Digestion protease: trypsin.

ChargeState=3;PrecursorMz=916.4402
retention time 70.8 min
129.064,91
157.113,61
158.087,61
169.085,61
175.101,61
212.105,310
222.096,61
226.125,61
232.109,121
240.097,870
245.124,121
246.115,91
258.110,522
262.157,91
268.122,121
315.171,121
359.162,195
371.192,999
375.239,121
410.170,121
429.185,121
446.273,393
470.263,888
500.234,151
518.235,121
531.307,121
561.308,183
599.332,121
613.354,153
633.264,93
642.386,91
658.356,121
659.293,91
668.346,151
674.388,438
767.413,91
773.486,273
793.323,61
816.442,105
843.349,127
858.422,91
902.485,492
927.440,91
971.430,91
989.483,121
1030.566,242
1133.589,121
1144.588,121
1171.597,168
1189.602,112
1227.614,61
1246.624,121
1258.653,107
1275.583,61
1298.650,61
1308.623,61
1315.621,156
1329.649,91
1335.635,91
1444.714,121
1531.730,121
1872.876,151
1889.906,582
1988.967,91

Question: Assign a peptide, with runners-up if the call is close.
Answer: (ac)-SQLVEC(cam)VPNFSEGNNQEVIDAISR - confident

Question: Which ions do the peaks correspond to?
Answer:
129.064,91 unassigned
157.113,61 unassigned
158.087,61 y1-NH3
169.085,61 unassigned
175.101,61 unassigned
212.105,310 internal PN
222.096,61 unassigned
226.125,61 unassigned
232.109,121 unassigned
240.097,870 b2-H2O
245.124,121 y2-NH3
246.115,91 unassigned
258.110,522 b2
262.157,91 y2
268.122,121 unassigned
315.171,121 unassigned
359.162,195 unassigned
371.192,999 b3
375.239,121 y3
410.170,121 unassigned
429.185,121 unassigned
446.273,393 y4
470.263,888 b4
500.234,151 unassigned
518.235,121 unassigned
531.307,121 unassigned
561.308,183 y5
599.332,121 unassigned
613.354,153 unassigned
633.264,93 unassigned
642.386,91 unassigned
658.356,121 y12²⁺
659.293,91 unassigned
668.346,151 unassigned
674.388,438 y6
767.413,91 unassigned
773.486,273 unassigned
793.323,61 unassigned
816.442,105 unassigned
843.349,127 unassigned
858.422,91 b7
902.485,492 y8
927.440,91 unassigned
971.430,91 unassigned
989.483,121 unassigned
1030.566,242 y9
1133.589,121 unassigned
1144.588,121 y10
1171.597,168 unassigned
1189.602,112 unassigned
1227.614,61 unassigned
1246.624,121 unassigned
1258.653,107 y11
1275.583,61 unassigned
1298.650,61 y12-NH3
1308.623,61 unassigned
1315.621,156 y12
1329.649,91 unassigned
1335.635,91 unassigned
1444.714,121 y13
1531.730,121 y14
1872.876,151 y17-NH3
1889.906,582 y17
1988.967,91 y18